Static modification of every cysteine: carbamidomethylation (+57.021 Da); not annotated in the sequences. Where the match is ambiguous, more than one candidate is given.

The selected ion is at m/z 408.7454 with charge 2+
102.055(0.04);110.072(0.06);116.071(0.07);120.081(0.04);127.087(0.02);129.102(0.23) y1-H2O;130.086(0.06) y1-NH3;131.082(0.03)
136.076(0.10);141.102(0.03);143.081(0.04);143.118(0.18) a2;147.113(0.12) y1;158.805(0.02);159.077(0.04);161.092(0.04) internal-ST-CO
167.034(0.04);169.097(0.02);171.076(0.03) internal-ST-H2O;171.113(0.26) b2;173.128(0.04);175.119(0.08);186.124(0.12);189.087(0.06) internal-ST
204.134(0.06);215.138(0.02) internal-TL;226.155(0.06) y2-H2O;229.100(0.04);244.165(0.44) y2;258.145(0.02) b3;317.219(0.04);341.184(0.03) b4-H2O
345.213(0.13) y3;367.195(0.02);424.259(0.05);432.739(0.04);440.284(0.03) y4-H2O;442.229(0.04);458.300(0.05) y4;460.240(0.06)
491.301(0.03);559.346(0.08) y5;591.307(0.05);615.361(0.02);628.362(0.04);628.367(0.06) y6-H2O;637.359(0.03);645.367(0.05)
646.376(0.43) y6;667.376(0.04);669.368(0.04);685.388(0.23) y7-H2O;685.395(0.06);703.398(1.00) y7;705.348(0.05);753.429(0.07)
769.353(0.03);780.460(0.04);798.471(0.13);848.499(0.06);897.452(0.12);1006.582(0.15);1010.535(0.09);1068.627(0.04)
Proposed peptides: {"LGSTLTPK": "99%"}
Monoisotopic mass: 815.4753 Da
Precursor error: +1.2 ppm
Backbone bonds with an ion: 7 of 7
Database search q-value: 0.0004
Source protein: Transforming acidic coiled-coil-containing protein 1 (TACC1, O75410)
Protein positions: 345-352
Species: Homo sapiens
Observed mass: 815.476 Da
Order not shown by the fragments: none

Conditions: The sample originates from Homo sapiens. Conditions of this sample: strain: HCT116; material: cells; treatment: DSP crosslinking; extract: immunoprecipitation, on-bead tryptic digest. Digest: trypsin. Measurements were performed with Q Exactive Plus as the instrument. Multiply charged fragments may be listed at their singly charged m/z, since the data were charge-deconvoluted.